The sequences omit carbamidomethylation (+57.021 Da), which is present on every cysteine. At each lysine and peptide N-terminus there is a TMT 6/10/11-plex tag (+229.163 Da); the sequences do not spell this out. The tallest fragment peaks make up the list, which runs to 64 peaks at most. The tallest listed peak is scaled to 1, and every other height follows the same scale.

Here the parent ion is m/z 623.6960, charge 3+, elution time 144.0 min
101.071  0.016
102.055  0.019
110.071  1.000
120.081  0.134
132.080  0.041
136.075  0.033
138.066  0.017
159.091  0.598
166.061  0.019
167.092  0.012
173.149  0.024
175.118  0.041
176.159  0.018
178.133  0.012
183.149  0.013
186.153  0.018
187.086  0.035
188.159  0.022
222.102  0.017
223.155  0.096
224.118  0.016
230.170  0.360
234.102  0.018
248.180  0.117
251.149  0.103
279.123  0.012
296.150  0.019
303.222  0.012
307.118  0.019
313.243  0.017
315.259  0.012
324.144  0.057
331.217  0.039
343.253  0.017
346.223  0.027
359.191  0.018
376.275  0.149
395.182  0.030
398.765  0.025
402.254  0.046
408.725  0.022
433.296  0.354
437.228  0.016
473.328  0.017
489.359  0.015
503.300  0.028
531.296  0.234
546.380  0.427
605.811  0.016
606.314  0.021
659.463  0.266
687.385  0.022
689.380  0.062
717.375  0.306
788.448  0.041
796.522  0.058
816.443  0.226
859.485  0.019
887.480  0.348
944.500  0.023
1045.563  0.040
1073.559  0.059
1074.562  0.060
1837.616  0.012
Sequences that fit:
#1 TAEWVAWHLLGK (99%)
Modified residues: only the fixed ones; Formula: C84[13C]8H139N19[15N]2O20; Theoretical neutral mass: 1868.0714 Da; Intensity explained: 86%; Bonds covered: 11 of 11; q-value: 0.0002; Protein: Thioredoxin domain-containing protein 16 (Txndc16, Q7TN22); Position in protein: 290-301; Organism: Mus musculus; Order taken from the database: none
Explained peaks: Imm-E 102.055 | Imm-H 110.071 | Imm-W 159.091 | int HL-CO 223.155 | whole tag 230.170 | int HL 251.149 | int WH-CO 296.150 | a1 303.222 | int WH 324.144 | b1 331.217 | y1 376.275 | int AWH 395.182 | y5^2+ 398.765 | b2 402.254 | y2 433.296 | int WHL 437.228 | a3 503.300 | b3 531.296 | y3 546.380 | b8^2+ 605.811 | b8^2+ isotope 606.314 | y4 659.463 | a4 689.380 | b4 717.375 | a5 788.448 | y5 796.522 | b5 816.443 | a6 859.485 | b6 887.480 | a7 1045.563 | b7 1073.559 | b7 isotope 1074.562

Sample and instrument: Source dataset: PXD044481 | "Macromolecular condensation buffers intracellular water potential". The specimen is from Mus musculus. Experimental condition: material: primary lung fibroblasts; tmt channels: control, hypoosmotic, hyperosmotic, low temperature, high temperature (duplicates) mixed in one run. The peptides result from digestion with trypsin. Spectra were acquired by HCD fragmentation; the instrument was Q Exactive.